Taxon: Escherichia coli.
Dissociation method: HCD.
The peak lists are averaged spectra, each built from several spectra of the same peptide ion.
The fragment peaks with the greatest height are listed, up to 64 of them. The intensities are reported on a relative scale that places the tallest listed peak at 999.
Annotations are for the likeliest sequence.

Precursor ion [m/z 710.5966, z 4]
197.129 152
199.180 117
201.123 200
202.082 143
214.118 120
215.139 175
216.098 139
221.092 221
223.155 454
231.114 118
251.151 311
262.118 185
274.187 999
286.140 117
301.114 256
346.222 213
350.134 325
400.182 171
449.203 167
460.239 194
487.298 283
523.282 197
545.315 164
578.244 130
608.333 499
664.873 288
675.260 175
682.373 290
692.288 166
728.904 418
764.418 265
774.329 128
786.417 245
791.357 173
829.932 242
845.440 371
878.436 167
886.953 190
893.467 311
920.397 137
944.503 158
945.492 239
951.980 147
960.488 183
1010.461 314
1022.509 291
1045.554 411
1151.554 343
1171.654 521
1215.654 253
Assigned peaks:
int(IT-H2O) 197.129
int(TV) 201.123
int(NS) 202.082
int(NV) 214.118
int(IT) 215.139
b2 221.092
int(FN) 262.118
int(GEV) 286.140
b3 350.134
b4 449.203
y8 2+ 523.282
y4 545.315
b5 578.244
y10 2+ 608.333
y11 2+ 664.873
b6-NH3 675.260
y5 682.373
b6 692.288
y13 2+ 728.904
b7-NH3 774.329
y14 2+ 786.417
b7 791.357
y15 2+ 829.932
y6 845.440
y16-NH3 2+ 878.436
y16 2+ 886.953
b8 920.397
y7 944.503
y17-NH3 2+ 951.980
y17 2+ 960.488
y8 1045.554
y10 1215.654
Top hit: YGEVENVEFNSDGALGITVYHQNRK
Confidence in the match: 99%
Other candidates: none found
PTMs: none
Molecular formula: C124H187N35O42
Calculated monoisotopic mass: 2838.3573 Da
Cleavages seen: 18 of 24